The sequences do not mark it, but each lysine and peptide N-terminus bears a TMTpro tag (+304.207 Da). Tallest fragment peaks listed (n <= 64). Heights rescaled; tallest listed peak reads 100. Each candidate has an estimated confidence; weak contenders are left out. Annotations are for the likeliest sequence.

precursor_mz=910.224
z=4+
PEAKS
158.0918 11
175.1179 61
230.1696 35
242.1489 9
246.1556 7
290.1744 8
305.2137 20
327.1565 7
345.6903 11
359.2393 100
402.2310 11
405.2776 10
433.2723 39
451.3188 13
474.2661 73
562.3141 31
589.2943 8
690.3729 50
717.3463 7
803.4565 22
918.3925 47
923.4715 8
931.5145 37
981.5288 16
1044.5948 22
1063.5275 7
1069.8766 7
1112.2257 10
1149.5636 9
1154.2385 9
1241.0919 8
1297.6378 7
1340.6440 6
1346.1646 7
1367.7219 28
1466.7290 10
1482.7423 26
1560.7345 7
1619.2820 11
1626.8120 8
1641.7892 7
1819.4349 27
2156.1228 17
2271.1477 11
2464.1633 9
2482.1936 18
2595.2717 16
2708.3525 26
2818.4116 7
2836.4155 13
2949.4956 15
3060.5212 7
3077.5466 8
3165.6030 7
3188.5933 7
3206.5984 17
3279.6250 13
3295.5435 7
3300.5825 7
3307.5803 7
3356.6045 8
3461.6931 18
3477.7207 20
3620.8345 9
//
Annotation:
175.1179: y1 +R
246.1556: y2 +A
359.2393: y3 +L
474.2661: y4 +D
589.2943: y5 +D
717.3463: y6 +Q
1367.7219: y8 +KW[Dioxidation]
1482.7423: y9 +D
1241.0919: y17^2
1297.6378: y18^2 +I
433.2723: b1 +Q
562.3141: b2 +E
690.3729: b3 +Q
803.4565: b4 +L
931.5145: b5 +Q
1044.5948: b6 +L
2156.1228: b15
2271.1477: b16 +D
3279.6250: b21
158.0918: y1-17
918.3925: y7-17
2464.1633: y17-17
3188.5933: y23-17
405.2776: a1
1819.4349: precursor^2
242.1489: internal-QL
305.2137: tag ion
Top candidate: QEQLQLINNQLREEDDKW[Dioxidation]QDDLAR, probability 90%
Calculated monoisotopic mass: 3636.8629 Da
Intensity explained: 63%
Organism: Mus musculus

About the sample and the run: Organism(s): Mus musculus. Experimental condition: strain: C57BL/6J; genotype: wild type; mixed in run: ages 6, 15, 24 and 30 months. Digestion: trypsin. The data come from Orbitrap Fusion Lumos.